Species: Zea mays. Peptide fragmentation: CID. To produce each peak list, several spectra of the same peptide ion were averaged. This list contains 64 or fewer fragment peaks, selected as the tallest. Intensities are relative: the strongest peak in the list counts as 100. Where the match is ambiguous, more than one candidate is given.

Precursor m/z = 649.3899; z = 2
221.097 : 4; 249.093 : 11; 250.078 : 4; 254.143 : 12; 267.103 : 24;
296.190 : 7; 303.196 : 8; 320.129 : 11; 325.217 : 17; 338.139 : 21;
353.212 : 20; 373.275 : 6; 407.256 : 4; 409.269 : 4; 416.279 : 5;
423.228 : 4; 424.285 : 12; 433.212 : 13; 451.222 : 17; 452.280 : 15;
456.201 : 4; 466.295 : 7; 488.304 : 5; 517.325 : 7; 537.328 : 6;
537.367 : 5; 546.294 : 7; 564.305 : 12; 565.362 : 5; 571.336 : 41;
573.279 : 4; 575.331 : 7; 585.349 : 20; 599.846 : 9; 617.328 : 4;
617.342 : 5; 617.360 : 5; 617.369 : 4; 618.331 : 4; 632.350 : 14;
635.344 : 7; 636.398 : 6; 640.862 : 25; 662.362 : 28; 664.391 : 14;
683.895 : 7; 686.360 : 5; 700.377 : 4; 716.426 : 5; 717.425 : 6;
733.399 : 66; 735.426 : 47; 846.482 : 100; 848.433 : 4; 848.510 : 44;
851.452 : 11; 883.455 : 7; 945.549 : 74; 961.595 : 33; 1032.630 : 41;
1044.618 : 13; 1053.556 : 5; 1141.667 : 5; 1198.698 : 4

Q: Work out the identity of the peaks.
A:
| m/z | ion |
|---|---|
| 254.143 | b3 |
| 296.190 | internal PVV |
| 325.217 | a4 |
| 353.212 | b4 |
| 373.275 | y3 |
| 409.269 | internal PVVI |
| 424.285 | a5 |
| 452.280 | b5 |
| 488.304 | y4 |
| 537.367 | a6 |
| 565.362 | b6 |
| 571.336 | y11++ |
| 575.331 | y5 |
| 599.846 | y12++ |
| 636.398 | b7 |
| 640.862 | precursor-NH3++ |
| 662.362 | y6 |
| 733.399 | y7 |
| 846.482 | y8 |
| 945.549 | y9 |
| 1044.618 | y10 |
| 1141.667 | y11 |

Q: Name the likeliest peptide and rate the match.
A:
* VGPVVIASSDLLK, confident